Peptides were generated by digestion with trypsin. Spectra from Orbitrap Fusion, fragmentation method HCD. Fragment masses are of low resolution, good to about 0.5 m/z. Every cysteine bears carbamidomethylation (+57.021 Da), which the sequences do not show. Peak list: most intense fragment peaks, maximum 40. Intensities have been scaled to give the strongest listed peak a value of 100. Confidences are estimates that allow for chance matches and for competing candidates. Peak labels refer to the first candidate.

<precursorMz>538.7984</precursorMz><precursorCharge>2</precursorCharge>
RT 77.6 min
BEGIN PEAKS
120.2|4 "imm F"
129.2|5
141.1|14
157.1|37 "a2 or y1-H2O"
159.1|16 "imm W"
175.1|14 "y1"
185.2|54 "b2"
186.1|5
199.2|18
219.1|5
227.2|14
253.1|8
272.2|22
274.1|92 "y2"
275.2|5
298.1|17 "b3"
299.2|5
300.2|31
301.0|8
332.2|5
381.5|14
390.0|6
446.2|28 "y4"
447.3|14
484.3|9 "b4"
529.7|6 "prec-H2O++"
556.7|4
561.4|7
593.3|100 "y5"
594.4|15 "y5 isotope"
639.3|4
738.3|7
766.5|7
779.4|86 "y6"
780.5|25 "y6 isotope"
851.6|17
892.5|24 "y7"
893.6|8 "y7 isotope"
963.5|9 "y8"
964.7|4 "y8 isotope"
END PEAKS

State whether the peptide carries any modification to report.
Nope.

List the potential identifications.
LAIWFGDVR
Reliability: very high, 99%

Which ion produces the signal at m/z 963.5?
At m/z 963.5 the ion is y8, which denotes the last 8 residues (AIWFGDVR), charge 1+.